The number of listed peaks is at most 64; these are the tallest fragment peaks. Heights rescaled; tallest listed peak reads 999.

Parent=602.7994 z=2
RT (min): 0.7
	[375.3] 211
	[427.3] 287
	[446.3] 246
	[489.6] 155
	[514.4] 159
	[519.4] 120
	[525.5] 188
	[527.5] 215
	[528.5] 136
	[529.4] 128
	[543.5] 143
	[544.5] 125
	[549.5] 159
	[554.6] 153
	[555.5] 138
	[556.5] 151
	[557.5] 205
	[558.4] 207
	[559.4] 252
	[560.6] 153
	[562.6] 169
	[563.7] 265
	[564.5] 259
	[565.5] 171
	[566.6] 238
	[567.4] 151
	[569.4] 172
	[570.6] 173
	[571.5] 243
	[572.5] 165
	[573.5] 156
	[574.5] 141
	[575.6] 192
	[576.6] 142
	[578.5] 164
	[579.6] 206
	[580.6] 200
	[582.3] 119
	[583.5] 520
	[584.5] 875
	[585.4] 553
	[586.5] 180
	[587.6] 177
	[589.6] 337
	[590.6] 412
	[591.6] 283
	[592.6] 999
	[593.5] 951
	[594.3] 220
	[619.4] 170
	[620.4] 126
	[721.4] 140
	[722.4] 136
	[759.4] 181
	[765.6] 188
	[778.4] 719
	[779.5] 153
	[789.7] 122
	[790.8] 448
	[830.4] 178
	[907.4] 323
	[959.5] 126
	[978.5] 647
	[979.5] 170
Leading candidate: (+42.01)-LAAEGQFAEAR
Posterior probability: 85%
Modified residues: acetylation on the N-terminus; Calculated monoisotopic mass: 1203.5884 Da; Matched intensity: 22%; Neutral mass: 1203.584 Da; Order taken from the database: Q6-F7, A10-R11
Interpreted peaks: 778.4: y(7), 978.5: y(9), 907.4: y(8), 427.3: b(4), 446.3: y(4), 375.3: y(3), 525.5: y(10)(2+), 759.4: b(7), 830.4: b(8), 979.5: y(9)+i, 779.5: y(7)+i, 721.4: y(6), 959.5: b(9)

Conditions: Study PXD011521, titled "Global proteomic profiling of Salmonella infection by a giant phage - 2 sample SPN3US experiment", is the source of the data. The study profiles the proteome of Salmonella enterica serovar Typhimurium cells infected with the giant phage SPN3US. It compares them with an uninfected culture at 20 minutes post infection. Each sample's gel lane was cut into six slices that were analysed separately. Proteolysis: trypsin. Instrument = LTQ Orbitrap Velos. The fragment scans are low resolution (about ±0.5 m/z).